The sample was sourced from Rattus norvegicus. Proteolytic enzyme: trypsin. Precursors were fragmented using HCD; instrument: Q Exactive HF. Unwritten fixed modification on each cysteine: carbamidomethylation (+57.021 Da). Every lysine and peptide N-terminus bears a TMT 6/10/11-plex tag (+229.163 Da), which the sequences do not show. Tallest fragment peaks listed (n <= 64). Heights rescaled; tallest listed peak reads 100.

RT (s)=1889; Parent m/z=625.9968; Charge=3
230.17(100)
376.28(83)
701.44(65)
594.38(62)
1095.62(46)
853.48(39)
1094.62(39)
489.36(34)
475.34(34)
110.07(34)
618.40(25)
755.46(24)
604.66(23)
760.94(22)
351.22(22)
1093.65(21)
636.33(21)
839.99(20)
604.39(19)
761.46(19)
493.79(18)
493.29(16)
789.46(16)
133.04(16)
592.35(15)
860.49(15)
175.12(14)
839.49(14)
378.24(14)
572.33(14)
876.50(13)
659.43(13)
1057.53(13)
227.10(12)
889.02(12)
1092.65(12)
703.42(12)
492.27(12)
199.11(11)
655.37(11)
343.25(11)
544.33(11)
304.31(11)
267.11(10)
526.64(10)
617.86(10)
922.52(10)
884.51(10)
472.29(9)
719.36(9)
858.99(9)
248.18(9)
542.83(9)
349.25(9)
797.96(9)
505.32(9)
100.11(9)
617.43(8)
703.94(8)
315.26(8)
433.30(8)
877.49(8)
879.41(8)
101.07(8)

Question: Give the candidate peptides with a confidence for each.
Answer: DQVM(ox)CIEHEIK
How sure: secure

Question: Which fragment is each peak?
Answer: y1+ (376.28), y2+ (489.36), y3+ (618.40), y4+ (755.46), y4++ (378.24), y5+ (884.51), b3+ (572.33), b4+ (719.36), b4-CH4SO+ (655.37), b7-CH4SO+ (1057.53), a3+ (544.33), p-CH4SO+++ (604.66), immonium Q (101.07), immonium H (110.07), immonium C(cam) (133.04), intact tag (230.17)

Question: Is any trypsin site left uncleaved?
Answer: Zero.

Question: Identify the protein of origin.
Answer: Signal transducer and activator of transcription 1 (Stat1, A0A0G2JX93), residues 595 to 605; it is shared, with other genes numbering 1.